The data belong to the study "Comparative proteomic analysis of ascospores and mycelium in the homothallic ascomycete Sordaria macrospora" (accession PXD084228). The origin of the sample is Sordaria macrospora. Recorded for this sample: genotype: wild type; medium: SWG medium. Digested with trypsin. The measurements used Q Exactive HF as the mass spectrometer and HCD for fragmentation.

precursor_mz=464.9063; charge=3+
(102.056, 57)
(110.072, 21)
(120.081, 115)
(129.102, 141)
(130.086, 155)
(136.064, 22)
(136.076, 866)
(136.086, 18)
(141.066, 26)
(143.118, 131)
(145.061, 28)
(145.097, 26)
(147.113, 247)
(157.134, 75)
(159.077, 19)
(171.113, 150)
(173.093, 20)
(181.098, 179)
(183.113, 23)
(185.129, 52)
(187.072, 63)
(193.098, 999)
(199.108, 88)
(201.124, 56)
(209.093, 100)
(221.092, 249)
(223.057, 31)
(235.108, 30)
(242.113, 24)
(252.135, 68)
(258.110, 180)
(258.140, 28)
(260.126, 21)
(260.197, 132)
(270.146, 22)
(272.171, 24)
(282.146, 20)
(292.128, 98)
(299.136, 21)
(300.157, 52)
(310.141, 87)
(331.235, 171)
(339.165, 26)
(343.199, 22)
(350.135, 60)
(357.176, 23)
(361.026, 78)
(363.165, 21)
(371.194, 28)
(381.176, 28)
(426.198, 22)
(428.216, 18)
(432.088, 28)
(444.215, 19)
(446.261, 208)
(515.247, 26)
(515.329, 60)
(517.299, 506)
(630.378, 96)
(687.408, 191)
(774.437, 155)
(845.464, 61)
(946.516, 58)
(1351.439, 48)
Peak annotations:
mz,ion
147.11,y1
260.20,y2
331.24,y3
446.26,y4
517.30,y5
630.38,y6
687.41,y7
774.44,y8
946.52,y10
221.09,b2
350.14,b3
129.10,y1-H2O
130.09,y1-NH3
193.10,a2
141.07,internal AS-H2O
143.12,internal GL-CO
145.06,internal SG
145.10,internal TA-CO
157.13,internal LA-CO
159.08,internal AS
171.11,internal GL
173.09,internal TA
181.10,internal PT-H2O
185.13,internal LA
187.07,internal AD
199.11,internal PT
242.11,internal TAS-H2O
252.14,internal PTA-H2O
258.11,internal ADA
260.13,internal TAS
270.15,internal PTA
300.16,internal LAD
357.18,internal PTAS
371.19,internal LADA
102.06,E immonium
136.08,Y immonium
Call: GYEPTASGLADALK (0.99)
Theoretical neutral mass: 1391.6933 Da; Matched intensity: 83%; Protein: Malate dehydrogenase (SMACR_08400, A0A8S8ZBS2); Residues: 73-86